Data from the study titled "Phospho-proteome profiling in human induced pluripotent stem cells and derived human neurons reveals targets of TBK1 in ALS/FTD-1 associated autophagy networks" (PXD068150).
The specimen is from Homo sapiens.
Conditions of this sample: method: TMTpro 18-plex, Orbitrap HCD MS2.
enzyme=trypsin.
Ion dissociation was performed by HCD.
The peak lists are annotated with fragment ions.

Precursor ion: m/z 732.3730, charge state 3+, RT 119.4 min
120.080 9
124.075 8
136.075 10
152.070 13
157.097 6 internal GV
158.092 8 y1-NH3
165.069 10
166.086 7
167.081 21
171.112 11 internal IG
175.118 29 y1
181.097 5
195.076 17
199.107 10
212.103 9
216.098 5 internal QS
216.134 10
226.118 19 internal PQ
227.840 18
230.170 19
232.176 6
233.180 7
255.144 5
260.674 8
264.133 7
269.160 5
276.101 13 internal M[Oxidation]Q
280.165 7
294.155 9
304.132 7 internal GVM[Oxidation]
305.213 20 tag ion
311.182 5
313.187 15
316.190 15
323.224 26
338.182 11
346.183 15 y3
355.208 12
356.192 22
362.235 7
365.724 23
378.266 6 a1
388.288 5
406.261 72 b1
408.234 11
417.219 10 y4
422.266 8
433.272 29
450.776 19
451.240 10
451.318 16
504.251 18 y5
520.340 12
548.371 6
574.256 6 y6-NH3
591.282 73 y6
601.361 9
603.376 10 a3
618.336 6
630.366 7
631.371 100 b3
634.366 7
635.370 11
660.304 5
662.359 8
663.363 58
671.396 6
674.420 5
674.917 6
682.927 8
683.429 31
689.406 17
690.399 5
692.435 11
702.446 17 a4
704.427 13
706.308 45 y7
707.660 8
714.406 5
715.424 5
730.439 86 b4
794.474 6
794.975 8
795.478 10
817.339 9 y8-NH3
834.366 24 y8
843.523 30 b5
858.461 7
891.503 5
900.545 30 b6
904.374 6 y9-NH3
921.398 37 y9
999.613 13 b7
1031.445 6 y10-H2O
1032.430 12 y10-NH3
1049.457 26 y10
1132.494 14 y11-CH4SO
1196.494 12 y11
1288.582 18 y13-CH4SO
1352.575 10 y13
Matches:
  [TMTpro]-TPQVIGVM[Oxidation]QSQN[Deamidated]SSAGNR: 99%
Mods: a TMTpro tag on the N-terminus, oxidation on M8 and deamidation on N12 | Error: -0.1 ppm | Cleavages seen: 15 of 17 | Protein: Cleavage and polyadenylation specificity factor subunit 4 (CPSF4, O95639) | Organism: Homo sapiens | Neutral mass: 2194.097 Da